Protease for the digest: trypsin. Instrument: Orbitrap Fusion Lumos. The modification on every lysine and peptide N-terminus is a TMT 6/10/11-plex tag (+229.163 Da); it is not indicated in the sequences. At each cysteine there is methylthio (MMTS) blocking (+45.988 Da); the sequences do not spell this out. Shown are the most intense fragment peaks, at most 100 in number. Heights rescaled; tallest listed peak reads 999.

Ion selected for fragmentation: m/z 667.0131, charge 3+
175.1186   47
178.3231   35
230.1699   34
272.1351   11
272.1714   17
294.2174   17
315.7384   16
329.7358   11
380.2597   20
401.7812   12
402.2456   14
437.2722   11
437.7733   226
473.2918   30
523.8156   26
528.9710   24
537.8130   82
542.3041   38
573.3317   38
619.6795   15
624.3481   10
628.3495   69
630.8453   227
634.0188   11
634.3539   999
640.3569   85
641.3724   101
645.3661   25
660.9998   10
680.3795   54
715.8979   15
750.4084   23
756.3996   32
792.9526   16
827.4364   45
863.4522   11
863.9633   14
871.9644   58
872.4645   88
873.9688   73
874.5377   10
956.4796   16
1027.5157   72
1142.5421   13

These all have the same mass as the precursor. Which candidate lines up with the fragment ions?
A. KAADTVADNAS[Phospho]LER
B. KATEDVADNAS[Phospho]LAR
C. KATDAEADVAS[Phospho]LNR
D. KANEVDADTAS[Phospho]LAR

KATDAEADVAS[Phospho]LNR, labeled C. Matched ions (b and y): 4 for A, 4 for B, 13 for C and 3 for D.

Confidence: 99%
Ion assignments: 175.12: y1, 230.17: cleaved tag, 272.14: y2-NH3, 294.22: b1^2, 329.74: b2^2, 380.26: b3^2, 402.25: y3, 437.77: b4^2, 473.29: b5^2, 537.81: b6^2, 542.30: y5-H3PO4, 573.33: b7^2, 630.85: b8^2, 634.35: p-H3PO4^3, 641.37: y6-H3PO4, 680.38: b9^2, 715.90: b10^2, 750.41: b11-H3PO4^2, 756.40: y7-H3PO4, 827.44: y8-H3PO4, 874.54: b4, 956.48: y9-H3PO4, 1027.52: y10-H3PO4, 1142.54: y11-H3PO4